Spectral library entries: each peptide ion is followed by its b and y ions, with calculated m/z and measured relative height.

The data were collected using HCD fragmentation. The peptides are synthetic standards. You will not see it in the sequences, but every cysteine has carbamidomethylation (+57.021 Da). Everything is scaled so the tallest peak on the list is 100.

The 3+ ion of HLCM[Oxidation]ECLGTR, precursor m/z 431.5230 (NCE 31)
175.12 49 y1
206.09 2 b3^2
251.15 24 b2
279.61 10 b4^2
333.19 100 y3
344.13 18 b5^2
411.18 23 b3
446.27 72 y4
558.22 27 b4
578.25 6 y9^2
606.30 26 y5
687.26 27 b5
847.29 6 b6

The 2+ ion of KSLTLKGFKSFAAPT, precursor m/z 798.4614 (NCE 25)
216.13 2 b2
217.12 89 y2
288.16 16 y3
543.35 10 b5
619.37 2 b11^2
654.89 10 b12^2
671.45 11 b6
690.41 100 b13^2
690.90 56 y13^2
734.41 7 y14^2
738.93 21 b14^2
925.48 10 y9
1003.63 5 b9
1053.57 7 y10
1237.73 3 b11
1267.70 3 y12
1308.77 12 b12
1379.80 61 b13
1380.79 26 y13

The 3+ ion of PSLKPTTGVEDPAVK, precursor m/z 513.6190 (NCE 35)
147.11 20 y1
159.11 1 y3^2
185.09 14 b2
207.64 2 y4^2
246.18 18 y2
262.17 1 b5^2
298.18 6 b3
312.69 1 b6^2
317.22 4 y3
329.67 1 y6^2
363.21 2 b7^2
379.21 2 y7^2
391.72 4 b8^2
407.72 1 y8^2
414.27 100 y4
426.27 9 b4
441.26 6 b9^2
458.24 2 y9^2
505.78 4 b10^2
508.77 1 y10^2
523.32 1 b5
529.30 9 y5
557.29 7 y11^2
563.29 19 b11^2
611.82 2 b12^2
621.34 6 y12^2
624.37 2 b6
647.34 2 b13^2
658.34 23 y6
677.88 1 y13^2
721.40 8 y14^2
725.42 2 b7
757.41 5 y7
782.44 10 b8
814.43 15 y8
881.51 3 b9
915.48 6 y9
1010.55 2 b10
1016.53 2 y10
1113.58 15 y11
1125.58 3 b11
1293.67 1 b13

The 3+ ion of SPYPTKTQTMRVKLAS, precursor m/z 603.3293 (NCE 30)
106.05 6 y1
177.09 7 y2
185.09 38 b2
290.17 1 y3
348.16 18 b3
418.27 1 y4
445.21 1 b4
453.27 1 y8^2
502.76 4 b9^2
517.33 1 y5
567.82 5 y10^2
631.87 8 y11^2
646.33 2 b11^2
730.92 100 y13^2
759.91 14 b13^2
812.45 29 y14^2
816.45 6 b14^2
851.97 2 b15^2
860.97 1 y15^2
905.52 3 y8
1004.50 4 b9
1033.58 2 y9
1134.63 5 y10